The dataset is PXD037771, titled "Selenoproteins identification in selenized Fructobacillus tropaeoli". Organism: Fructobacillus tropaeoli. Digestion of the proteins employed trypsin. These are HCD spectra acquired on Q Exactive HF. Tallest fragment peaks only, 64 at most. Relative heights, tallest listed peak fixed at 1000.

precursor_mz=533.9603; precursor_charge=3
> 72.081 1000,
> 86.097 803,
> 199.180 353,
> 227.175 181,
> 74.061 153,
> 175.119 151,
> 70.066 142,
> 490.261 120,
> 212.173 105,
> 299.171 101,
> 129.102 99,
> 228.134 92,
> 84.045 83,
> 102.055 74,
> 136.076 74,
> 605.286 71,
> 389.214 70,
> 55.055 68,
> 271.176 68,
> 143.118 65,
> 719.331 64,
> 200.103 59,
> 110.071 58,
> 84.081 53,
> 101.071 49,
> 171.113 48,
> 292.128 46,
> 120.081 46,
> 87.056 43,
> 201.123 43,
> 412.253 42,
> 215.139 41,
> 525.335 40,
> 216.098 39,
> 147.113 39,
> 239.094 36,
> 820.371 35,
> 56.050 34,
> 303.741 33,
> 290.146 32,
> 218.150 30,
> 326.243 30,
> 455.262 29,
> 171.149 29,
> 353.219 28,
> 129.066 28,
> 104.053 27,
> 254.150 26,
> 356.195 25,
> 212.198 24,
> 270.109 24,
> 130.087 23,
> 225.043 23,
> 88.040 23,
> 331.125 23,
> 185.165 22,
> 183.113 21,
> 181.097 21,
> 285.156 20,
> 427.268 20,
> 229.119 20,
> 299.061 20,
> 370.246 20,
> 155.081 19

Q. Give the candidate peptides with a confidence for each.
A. {"LIVAGAVGVTNDTVDR": "99%"}

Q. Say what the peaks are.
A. 72.081 is imm. V; 74.061 is imm. T; 86.097 is imm. L/I; 87.056 is imm. N; 88.040 is imm. D; 101.071 is AG-28 internal; 129.066 is AG internal; 143.118 is VA-28 internal; 171.113 is VA internal; 175.119 is y(1); 183.113 is VT-18 internal; 199.180 is a(2); 200.103 is AGA internal; 201.123 is VT internal; 216.098 is TN internal; 227.175 is b(2); 228.134 is VAG internal; 285.156 is GAVG internal; 290.146 is y(2); 299.171 is VAGA internal; 326.243 is b(3); 331.125 is TND internal; 389.214 is y(3); 490.261 is y(4); 525.335 is b(6); 605.286 is y(5); 719.331 is y(6); 820.371 is y(7)

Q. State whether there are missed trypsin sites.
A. No, none.

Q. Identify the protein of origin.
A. IMP dehydrogenase/GMP reductase (GuaB) (R53137_KAKDMLNK_00531, A0ABM9MRI7), residues 114 to 129 (other genes whose proteins hold it: 1).

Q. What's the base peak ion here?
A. mz=72.081; ion=imm. V; description=the immonium ion of valine